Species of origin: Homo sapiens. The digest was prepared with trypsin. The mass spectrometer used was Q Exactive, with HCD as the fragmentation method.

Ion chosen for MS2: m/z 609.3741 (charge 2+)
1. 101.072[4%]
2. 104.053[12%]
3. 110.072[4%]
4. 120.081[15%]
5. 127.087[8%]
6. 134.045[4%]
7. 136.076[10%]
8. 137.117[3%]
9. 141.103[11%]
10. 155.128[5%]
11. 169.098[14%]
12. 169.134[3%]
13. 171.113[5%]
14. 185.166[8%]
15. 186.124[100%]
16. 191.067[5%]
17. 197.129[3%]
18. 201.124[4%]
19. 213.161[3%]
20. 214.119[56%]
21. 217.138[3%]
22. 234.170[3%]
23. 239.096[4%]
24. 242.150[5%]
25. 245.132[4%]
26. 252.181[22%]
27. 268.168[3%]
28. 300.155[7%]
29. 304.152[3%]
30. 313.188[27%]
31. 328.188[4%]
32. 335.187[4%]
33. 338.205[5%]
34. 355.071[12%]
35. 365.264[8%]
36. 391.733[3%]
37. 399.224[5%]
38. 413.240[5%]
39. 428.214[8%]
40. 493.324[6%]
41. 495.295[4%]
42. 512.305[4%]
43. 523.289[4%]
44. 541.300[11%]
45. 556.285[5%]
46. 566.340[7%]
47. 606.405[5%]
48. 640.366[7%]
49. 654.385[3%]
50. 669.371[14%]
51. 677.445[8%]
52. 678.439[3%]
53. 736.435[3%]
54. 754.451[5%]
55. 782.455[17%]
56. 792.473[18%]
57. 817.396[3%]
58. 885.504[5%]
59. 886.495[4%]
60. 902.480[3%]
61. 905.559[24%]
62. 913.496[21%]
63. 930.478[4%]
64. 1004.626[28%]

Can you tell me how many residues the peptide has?
11 residues.

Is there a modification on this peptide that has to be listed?
Yes. To be listed: a heavy SILAC label on K11.

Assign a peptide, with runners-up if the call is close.
NVVLDALQLPK(+8), probability 99%

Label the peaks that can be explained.
155.128  y1
252.181  y2
365.264  y3
493.324  y4
606.405  y5
677.445  y6
792.473  y7
905.559  y8
1004.626  y9
214.119  b2
313.188  b3
541.300  b5
137.117  y1-H2O
234.170  y2-H2O
523.289  b5-H2O
186.124  a2
185.166  int(VL-CO)
213.161  int(VL)
242.150  int(LQ)
300.155  int(LDA)
328.188  int(VLD)
399.224  int(VLDA)
413.240  int(LDAL)
428.214  int(DALQ)
101.072  imm(Q)

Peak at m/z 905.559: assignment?
The signal at m/z 905.559 is annotated y8: the last 8 residues (LDALQLPK), charge 1+.

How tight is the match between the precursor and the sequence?
Compared with the calculated m/z (609.3708), the error amounts to +5.4 ppm.

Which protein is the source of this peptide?
F-box/LRR-repeat protein 18 (FBXL18, Q96ME1), residues 289 to 299.